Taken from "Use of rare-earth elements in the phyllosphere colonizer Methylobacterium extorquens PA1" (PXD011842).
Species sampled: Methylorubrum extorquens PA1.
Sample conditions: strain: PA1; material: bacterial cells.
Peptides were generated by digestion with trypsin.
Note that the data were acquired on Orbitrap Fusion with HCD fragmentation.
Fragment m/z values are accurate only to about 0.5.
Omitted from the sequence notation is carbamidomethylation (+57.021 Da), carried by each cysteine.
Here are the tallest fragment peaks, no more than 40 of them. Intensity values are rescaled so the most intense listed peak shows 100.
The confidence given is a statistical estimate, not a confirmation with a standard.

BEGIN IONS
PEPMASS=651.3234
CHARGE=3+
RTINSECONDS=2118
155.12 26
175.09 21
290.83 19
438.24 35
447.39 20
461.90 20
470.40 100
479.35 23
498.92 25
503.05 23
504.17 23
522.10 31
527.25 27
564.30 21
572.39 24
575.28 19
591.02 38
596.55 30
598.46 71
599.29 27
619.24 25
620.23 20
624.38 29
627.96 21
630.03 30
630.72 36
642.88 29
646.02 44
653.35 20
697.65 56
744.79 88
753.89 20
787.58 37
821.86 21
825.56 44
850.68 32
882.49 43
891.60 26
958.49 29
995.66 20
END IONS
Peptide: GPVGHGFASM(+15.99)LGQVQGHTR
Confidence: medium, 80%
Alternative assignments: GPVGH(+15.99)GFASMLGQVQGHTR, very low, 20%
Protein's organism: Methylorubrum extorquens | Observed mass: 1950.948 Da
Identified fragments, assuming the first: y_1 = 175.09 | y_4 = 470.40 | y_5 = 598.46 | y_6 = 697.65 | y_7 = 825.56 | y_8 = 882.49 | y_9 = 995.66 | y_15²⁺ = 821.86 | b_2 = 155.12 | b_10²⁺ = 479.35 | b_12²⁺ = 564.30 | a_7 = 624.38 | y_5 iso1 = 599.29